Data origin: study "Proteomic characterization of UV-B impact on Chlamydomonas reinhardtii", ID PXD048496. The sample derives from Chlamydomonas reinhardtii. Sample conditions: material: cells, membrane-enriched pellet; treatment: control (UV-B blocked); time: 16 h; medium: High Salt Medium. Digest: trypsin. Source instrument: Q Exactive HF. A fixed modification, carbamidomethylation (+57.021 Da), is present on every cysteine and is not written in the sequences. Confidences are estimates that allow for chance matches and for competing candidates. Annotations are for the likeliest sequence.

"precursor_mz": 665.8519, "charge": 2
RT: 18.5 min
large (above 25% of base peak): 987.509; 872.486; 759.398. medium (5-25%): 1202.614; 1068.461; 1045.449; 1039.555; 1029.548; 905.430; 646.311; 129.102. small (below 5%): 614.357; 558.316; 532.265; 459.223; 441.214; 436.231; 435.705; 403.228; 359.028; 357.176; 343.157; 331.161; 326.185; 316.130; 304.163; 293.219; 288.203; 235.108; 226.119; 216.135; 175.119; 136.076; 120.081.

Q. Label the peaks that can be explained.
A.
y1 175.119
int(SK) 216.135
y2 304.163
b4-H2O 326.185
int(SKD) 331.161
int(LNE) 357.176
y3 403.228
b5-H2O 441.214
b5 459.223
y4 532.265
y9²⁺ 558.316
y5 646.311
y6 759.398
y7 872.486
y8 987.509
y10 1202.614

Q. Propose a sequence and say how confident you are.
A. GASKDILNEVER (near certain)

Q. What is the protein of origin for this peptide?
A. T-complex protein 1 subunit gamma (CHLRE_10g443250v5, A8II42), residues 377 to 388.

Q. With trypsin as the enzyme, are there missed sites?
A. 1, C-terminal to K4.

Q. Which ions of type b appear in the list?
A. b5.

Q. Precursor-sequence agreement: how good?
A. Calculated m/z: 665.8517; error: +0.3 ppm.